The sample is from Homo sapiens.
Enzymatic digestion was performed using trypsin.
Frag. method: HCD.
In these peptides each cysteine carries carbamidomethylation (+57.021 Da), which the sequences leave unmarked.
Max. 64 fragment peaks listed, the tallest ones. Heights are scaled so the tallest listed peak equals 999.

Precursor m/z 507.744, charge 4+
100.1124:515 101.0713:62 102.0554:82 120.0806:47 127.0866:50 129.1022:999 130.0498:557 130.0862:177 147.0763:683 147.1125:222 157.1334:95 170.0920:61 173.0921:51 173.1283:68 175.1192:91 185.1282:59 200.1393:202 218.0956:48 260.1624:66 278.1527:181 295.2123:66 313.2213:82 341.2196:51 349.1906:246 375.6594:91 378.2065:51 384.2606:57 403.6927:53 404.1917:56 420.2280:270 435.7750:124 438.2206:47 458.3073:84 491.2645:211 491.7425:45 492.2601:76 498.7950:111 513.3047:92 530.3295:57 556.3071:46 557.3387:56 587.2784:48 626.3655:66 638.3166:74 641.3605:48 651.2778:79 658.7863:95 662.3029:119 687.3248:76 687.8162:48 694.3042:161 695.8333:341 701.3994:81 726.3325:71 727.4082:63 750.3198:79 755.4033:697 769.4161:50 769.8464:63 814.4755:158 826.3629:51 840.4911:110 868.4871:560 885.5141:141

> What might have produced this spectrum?
AKLAEQAERYDDM[+15.9949]AAAMK
Conf.: 99%
Competing matches: none

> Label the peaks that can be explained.
  101.0713 Q immonium
  102.0554 E immonium
  129.1022 y1-H2O
  130.0862 y1-NH3
  147.1125 y1
  200.1393 b2
  278.1527 y2
  295.2123 b3-H2O
  313.2213 b3
  349.1906 y3
  384.2606 b4
  420.2280 y4
  491.2645 y5
  491.7425 precursor-CH4SO⁴⁺
  513.3047 b5
  638.3166 b11²⁺
  641.3605 b6
  658.7863 y11²⁺
  662.3029 y12-CH4SO²⁺
  687.3248 b12-NH3²⁺
  694.3042 y12²⁺
  695.8333 b12²⁺

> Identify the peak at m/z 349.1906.
m/z 349.1906 = y3; the last 3 residues (AMK), charge 1+.

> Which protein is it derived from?
14-3-3 protein beta/alpha (YWHAB, P31946), residues 12 to 29.